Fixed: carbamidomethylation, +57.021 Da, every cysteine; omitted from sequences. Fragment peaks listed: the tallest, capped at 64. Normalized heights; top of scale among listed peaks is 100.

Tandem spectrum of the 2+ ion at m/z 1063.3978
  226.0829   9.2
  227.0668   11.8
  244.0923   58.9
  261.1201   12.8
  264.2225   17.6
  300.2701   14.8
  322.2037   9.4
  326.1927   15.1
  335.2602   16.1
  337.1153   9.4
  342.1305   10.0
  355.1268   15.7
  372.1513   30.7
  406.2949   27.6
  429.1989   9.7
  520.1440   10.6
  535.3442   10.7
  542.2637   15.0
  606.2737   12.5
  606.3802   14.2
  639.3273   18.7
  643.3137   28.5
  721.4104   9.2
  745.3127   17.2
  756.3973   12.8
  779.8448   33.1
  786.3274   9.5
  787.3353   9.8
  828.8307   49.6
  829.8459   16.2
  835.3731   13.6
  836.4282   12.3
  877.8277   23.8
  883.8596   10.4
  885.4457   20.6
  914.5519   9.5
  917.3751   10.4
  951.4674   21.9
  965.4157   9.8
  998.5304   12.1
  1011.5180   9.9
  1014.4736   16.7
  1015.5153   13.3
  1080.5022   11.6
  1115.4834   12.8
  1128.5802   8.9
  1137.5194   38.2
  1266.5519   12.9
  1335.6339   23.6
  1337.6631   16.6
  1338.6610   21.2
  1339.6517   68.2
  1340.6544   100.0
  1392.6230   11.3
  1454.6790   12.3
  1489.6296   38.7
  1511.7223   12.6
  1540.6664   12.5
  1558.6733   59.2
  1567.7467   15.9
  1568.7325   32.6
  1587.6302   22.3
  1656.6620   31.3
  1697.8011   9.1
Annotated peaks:
264.22 → y2+ +LK[Label:2H(4)]
335.26 → y3+ +A
406.29 → y4+ +A
535.34 → y5+ +E
606.38 → y6+ +A
721.41 → y7+ +D
836.43 → y8+ +D
951.47 → y9+ +D
1080.50 → y10+ +E
1137.52 → y11+ +G
1266.55 → y12+ +E
877.83 → y16++
244.09 → b2+ +DQ
372.15 → b3+ +Q
1392.62 → y14-H3PO4+
1656.66 → y16-H3PO4+
828.83 → y16-H3PO4++
226.08 → b2-H2O+
227.07 → b2-NH3+
355.13 → b3-NH3+
Possible identities:
- DQQPS[Phospho]GS[Phospho]EGEDDDAEAALK[Label:2H(4)]: very strong, 99%
Elemental formula: C77H118[2H]4N22O44P2
Calculated mass: 2124.7712 Da
Precursor error: +4.7 ppm
Backbone bonds with an ion: 13 of 18
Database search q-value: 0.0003
Measured neutral mass: 2124.781 Da
Residues whose order the peaks leave open: D1-Q2, P4-S7, L18-K19

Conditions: Species: Homo sapiens. Conditions of this sample: strain: Jurkat (CD22BBz CAR clone) co-incubated with NALM6; material: cells; time: 15 min co-incubation; extract: phosphopeptides (TiO2 and Fe-NTA enrichment); fraction: high pH fraction 5. The digest was prepared with trypsin. MS2 spectra: HCD, acquired on Q Exactive HF-X.